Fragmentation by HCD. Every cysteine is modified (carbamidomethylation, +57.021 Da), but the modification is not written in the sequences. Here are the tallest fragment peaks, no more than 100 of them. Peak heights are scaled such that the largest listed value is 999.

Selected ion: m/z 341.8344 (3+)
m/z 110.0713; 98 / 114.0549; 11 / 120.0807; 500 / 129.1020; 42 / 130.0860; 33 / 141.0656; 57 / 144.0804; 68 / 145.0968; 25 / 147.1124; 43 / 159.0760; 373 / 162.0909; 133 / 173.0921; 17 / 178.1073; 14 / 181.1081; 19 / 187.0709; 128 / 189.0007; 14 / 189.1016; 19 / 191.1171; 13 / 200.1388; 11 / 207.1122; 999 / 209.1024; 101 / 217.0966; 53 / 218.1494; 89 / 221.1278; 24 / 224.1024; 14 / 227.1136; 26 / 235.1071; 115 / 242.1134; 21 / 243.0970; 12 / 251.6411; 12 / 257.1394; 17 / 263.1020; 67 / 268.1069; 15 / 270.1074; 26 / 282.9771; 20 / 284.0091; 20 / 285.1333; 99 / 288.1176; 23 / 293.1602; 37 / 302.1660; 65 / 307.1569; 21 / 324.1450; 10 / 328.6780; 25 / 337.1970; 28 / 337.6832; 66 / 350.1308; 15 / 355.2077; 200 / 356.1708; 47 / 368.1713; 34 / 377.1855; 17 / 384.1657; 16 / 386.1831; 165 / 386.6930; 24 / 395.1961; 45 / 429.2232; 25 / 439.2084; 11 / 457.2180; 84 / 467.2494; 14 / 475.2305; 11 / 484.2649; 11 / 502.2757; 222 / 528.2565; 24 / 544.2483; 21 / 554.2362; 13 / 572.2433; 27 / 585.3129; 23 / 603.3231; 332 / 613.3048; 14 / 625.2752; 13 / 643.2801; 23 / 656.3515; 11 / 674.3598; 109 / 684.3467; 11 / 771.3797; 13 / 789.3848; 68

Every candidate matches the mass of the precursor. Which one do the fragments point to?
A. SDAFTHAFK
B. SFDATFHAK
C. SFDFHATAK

B - SFDATFHAK. Matching b and y ions: 5 for A, 14 for B and 8 for C.

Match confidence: 99%
Annotation: 207.1122 a2+, 120.0807 F immonium, 159.0760 int(DA-CO), 603.3231 y5+, 502.2757 y4+, 355.2077 y3+, 386.1831 int(TFH), 187.0709 int(DA), 235.1071 b2+, 674.3598 y6+, 209.1024 int(HA), 285.1333 int(FH), 110.0713 H immonium, 218.1494 y2+, 457.2180 int(ATFH), 789.3848 y7+, 263.1020 int(FD), 337.6832 y6++, 302.1660 y5++, 217.0966 b2-H2O+, 356.1708 int(FHA), 395.1961 y7++, 147.1124 y1+, 129.1020 y1-H2O+, 293.1602 y5-H2O++, 368.1713 int(TFH-H2O), 130.0860 y1-NH3+, 337.1970 y3-H2O+, 270.1074 int(DAT-H2O), 328.6780 y6-H2O++, 145.0968 int(AT-CO), 288.1176 int(DAT), 585.3129 y5-H2O+, 181.1081 int(HA-CO), 173.0921 int(AT), 257.1394 int(FH-CO), 350.1308 b3+, 178.1073 y3++, 771.3797 y7-H2O+, 251.6411 y4++, 656.3515 y6-H2O+, 200.1388 y2-H2O+, 484.2649 y4-H2O+